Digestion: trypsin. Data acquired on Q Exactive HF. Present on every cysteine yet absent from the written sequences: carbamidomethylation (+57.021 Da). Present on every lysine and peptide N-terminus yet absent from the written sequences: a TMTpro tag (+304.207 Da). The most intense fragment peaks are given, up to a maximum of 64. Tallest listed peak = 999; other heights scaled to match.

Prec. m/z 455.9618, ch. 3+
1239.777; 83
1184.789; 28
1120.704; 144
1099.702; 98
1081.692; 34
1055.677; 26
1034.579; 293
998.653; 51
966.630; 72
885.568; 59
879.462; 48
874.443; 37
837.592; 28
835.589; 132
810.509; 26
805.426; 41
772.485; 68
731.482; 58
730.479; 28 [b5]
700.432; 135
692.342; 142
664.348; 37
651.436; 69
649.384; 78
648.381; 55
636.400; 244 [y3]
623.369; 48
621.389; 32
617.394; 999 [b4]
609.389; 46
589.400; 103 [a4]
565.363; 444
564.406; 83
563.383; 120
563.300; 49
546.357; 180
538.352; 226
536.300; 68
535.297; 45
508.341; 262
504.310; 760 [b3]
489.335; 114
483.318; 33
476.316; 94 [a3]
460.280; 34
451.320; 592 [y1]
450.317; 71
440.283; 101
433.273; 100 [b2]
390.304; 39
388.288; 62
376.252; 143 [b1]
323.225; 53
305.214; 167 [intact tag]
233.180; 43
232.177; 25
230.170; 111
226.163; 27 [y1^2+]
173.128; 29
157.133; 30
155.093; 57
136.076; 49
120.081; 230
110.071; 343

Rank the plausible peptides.
AGAILGQK [0.95]